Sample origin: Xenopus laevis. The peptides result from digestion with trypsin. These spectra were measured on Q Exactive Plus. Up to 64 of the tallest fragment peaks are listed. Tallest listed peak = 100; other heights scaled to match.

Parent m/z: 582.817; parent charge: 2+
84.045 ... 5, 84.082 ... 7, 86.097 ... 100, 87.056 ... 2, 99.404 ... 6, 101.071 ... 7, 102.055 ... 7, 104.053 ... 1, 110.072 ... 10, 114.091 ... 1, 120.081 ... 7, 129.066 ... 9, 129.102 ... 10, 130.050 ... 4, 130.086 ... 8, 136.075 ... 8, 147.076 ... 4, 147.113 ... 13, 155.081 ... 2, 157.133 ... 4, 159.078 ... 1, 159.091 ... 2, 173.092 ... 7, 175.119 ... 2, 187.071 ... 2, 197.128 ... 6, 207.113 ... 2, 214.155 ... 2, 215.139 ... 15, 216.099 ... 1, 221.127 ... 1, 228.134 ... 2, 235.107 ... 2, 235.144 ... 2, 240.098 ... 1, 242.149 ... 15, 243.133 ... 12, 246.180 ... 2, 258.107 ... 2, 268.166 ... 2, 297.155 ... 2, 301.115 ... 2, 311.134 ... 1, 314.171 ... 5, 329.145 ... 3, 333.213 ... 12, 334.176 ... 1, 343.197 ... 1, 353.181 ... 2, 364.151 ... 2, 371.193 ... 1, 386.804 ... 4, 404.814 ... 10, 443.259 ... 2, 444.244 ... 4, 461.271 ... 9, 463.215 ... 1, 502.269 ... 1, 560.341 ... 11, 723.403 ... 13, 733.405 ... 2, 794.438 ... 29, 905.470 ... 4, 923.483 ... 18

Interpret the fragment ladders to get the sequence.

The neutral mass is 1163.619 Da for the 2+ precursor at m/z 582.817.

For the y series, read from the C-terminus and start from water plus a proton (19.018):
y1 147.113: +128.095 = K
y2 246.180: +99.067 = V
y3 333.213: +87.033 = S
y4 461.271: +128.058 = Q
y5 560.341: +99.070 = V
y6 723.403: +163.062 = Y
y7 794.438: +71.035 = A
y8 923.483: +129.045 = E
From the last y ion to the whole peptide (MH+): 241.14 = a gap that could be L/I + Q

b ions in order from the N-terminus, measured from a proton (1.007):
b ion 129.066: +128.059 = a gap that could be Q, or A + G
b ion 242.149: +113.083 = L/I
b ion 371.193: +129.044 = E

Partial sequence: [128.059]LEAYVQSVK. Each L may be isoleucine.

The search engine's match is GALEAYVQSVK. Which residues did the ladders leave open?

GA accounts for the 128.059 gap (calc. 128.059).
Whole peptide: calculated 1163.619 Da, measured 1163.619.

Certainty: very strong
Peak annotations: 147.113 = y1, 246.180 = y2, 333.213 = y3, 461.271 = y4, 560.341 = y5, 723.403 = y6, 794.438 = y7, 923.483 = y8, 129.066 = b2, 242.149 = b3, 371.193 = b4, 129.102 = y1-H2O, 130.086 = y1-NH3, 443.259 = y4-H2O, 444.244 = y4-NH3, 905.470 = y8-H2O, 353.181 = b4-H2O, 101.071 = a2, 214.155 = a3, 343.197 = a4, 207.113 = internal-AY-CO, 215.139 = internal-LE-CO, 216.099 = internal-QS, 228.134 = internal-VQ, 235.107 = internal-AY, 243.133 = internal-LE, 314.171 = internal-ALE, 334.176 = internal-AYV, 364.151 = internal-EAY, 463.215 = internal-EAYV, 84.045 = imm. E-H2O, 84.082 = imm. K-NH3, 86.097 = imm. L/I, 102.055 = imm. E, 136.075 = imm. Y